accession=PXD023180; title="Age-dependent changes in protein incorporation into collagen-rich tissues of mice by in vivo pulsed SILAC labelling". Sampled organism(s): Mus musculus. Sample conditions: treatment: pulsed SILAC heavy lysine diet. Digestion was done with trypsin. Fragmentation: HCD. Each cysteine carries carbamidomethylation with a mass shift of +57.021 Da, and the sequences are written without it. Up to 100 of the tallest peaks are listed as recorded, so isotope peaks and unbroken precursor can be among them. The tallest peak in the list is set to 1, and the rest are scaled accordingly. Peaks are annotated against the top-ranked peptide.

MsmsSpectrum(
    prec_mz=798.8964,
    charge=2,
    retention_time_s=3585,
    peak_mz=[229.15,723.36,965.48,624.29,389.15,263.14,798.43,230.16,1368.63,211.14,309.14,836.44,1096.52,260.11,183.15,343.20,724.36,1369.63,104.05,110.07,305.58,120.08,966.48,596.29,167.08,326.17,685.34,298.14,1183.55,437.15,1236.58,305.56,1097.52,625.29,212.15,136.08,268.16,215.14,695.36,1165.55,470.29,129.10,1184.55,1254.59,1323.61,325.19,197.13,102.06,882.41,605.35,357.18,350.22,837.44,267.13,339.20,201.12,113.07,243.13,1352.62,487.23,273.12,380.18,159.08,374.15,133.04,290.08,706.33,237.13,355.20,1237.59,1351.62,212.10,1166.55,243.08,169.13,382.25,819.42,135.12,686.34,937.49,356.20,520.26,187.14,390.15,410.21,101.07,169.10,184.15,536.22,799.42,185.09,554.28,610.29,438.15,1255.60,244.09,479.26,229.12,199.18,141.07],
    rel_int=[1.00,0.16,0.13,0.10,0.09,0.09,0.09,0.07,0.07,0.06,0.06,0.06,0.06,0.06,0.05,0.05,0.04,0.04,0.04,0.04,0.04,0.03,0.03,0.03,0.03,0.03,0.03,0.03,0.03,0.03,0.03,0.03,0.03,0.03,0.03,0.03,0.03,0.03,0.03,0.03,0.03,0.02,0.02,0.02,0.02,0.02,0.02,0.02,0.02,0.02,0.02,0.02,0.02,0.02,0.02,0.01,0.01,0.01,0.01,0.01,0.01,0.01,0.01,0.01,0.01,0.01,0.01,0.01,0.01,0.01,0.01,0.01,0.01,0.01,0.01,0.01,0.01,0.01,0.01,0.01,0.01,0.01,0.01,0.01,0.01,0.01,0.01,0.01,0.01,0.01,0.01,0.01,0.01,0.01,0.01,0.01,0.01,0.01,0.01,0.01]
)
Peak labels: y2 +PL 229.15; y3 +N 343.20; b4 374.15; b5 +L 487.23; b6 +H 624.29; b7 +V 723.36; b8 +L 836.44; b9 +E 965.48; b10 +M 1096.52; b11 +S 1183.55; b12 +A 1254.59; b13 +N 1368.63; y2-H2O 211.14; y3-H2O 325.19; y3-NH3 326.17; b7-NH3 706.33; b8-NH3 819.42; b11-H2O 1165.55; b12-H2O 1236.58; b13-NH3 1351.62; a6 596.29; a7 695.36; a9 937.49; int. SA-H2O 141.07; int. SA 159.08; int. NP 212.10; int. LE-CO 215.14; int. HV 237.13; int. LE 243.13; int. SAN 273.12; int. LHV 350.22; int. HVLE 479.26; immonium E 102.06; immonium M 104.05; immonium H 110.07; y2 13C 230.16; b6 13C 625.29; b7 13C 724.36; b8 13C 837.44; b9 13C 966.48; b10 13C 1097.52; b11-H2O 13C 1166.55; b11 13C 1184.55; b12-H2O 13C 1237.59; b12 13C 1255.60; b13-NH3 13C 1352.62; b13 13C 1369.63
Proposed peptide: GMNALHVLEMSANPL 0.98
PTMs: none
Chemical formula: C68H113N19O21S2
Calculated mass: 1595.7800 Da
Intensity explained: 67%
Bond coverage: 10 of 14
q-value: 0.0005
Protein match: Asporin (Aspn, Q99MQ4)
Position in protein: 186-200
Organism: Mus musculus
Termini: one end was not made by the enzyme
Order taken from the database: G1-A4, P14-L15